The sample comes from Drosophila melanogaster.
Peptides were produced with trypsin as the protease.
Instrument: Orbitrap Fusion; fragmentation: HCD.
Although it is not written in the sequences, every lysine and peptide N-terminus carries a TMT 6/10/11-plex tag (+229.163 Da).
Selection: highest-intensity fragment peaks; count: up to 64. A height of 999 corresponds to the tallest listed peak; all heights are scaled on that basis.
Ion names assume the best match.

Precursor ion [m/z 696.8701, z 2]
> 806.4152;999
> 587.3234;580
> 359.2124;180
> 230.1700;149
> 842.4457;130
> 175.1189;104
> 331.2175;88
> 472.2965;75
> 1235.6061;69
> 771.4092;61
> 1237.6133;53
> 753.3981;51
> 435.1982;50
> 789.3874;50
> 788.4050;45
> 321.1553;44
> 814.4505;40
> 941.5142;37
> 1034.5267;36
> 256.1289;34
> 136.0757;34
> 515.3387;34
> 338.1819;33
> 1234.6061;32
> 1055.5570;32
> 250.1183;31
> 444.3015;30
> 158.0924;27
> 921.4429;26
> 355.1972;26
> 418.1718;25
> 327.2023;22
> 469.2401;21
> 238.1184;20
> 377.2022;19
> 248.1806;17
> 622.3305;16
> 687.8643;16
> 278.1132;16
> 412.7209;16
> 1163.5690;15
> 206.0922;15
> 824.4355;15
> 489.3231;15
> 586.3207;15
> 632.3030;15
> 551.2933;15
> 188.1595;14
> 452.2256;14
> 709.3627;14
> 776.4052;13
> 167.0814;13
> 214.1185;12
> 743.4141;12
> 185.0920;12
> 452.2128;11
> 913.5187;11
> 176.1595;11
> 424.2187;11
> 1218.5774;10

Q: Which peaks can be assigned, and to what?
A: 175.1189 (y(1) +R); 338.1819 (y(2) +Y); 452.2256 (y(3) +N); 551.2933 (y(4) +V); 622.3305 (y(5) +A); 709.3627 (y(6) +S); 806.4152 (y(7) +P); 921.4429 (y(8) +D); 1034.5267 (y(9) +L); 359.2124 (b(1) +E); 472.2965 (b(2) +L); 587.3234 (b(3) +D); 771.4092 (b(5) +PS); 842.4457 (b(6) +A); 941.5142 (b(7) +V); 1055.5570 (b(8) +N); 158.0924 (y(1)-NH3); 321.1553 (y(2)-NH3); 435.1982 (y(3)-NH3); 788.4050 (y(7)-H2O); 789.3874 (y(7)-NH3); 753.3981 (b(5)-H2O); 824.4355 (b(6)-H2O); 331.2175 (a(1)); 444.3015 (a(2)); 743.4141 (a(5)); 814.4505 (a(6)); 913.5187 (a(7)); 687.8643 (precursor-H2O(2+)); 167.0814 (PS-H2O internal); 185.0920 (PS internal); 214.1185 (VN internal); 238.1184 (PSA-H2O internal); 250.1183 (NY-CO internal); 256.1289 (PSA internal); 278.1132 (NY internal); 355.1972 (PSAV internal); 469.2401 (PSAVN internal); 632.3030 (PSAVNY internal); 136.0757 (Y immonium); 230.1700 (whole tag)

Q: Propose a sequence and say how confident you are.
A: ELDPSAVNYR - 99%